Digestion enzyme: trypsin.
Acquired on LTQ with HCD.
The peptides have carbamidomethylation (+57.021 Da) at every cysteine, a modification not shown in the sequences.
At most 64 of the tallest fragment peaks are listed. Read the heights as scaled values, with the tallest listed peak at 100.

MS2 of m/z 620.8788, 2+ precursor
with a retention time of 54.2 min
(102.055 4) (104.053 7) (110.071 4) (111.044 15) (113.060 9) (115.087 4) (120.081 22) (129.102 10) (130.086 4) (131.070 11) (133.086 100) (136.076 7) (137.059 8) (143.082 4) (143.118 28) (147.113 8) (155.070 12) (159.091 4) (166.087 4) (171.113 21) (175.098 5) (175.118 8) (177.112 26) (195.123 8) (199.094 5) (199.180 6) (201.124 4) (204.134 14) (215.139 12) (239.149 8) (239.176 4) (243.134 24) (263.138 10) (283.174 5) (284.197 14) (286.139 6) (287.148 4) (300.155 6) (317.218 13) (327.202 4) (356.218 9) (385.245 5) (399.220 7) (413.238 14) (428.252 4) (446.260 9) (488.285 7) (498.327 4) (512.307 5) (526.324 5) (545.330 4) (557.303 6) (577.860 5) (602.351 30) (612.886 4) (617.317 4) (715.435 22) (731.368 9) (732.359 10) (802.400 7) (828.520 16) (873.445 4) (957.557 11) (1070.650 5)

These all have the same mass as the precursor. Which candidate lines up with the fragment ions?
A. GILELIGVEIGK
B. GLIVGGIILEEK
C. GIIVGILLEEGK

Choice A (GILELIGVEIGK). For the b and y ions, the match counts are 14 for A, 5 for B and 6 for C.

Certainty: firm, 99%
Peaks accounted for:
147.113	y1 +K
204.134	y2 +G
317.218	y3 +I
446.260	y4 +E
545.330	y5 +V
602.351	y6 +G
715.435	y7 +I
828.520	y8 +L
957.557	y9 +E
1070.650	y10 +L
171.113	b2 +GI
284.197	b3 +L
413.238	b4 +E
526.324	b5 +L
129.102	y1-H2O
130.086	y1-NH3
428.252	y4-H2O
143.118	a2
385.245	a4
498.327	a5
286.139	internal-GVE
300.155	internal-EIG
356.218	internal-ILE
102.055	imm(E)
Looks chimeric with: FPTLASDIAAAANEALER, charge 3, m/z 620.66; its peaks: y1 175.118, y4 488.285, y6 731.368, b7 732.359, y7 802.400, y8 873.445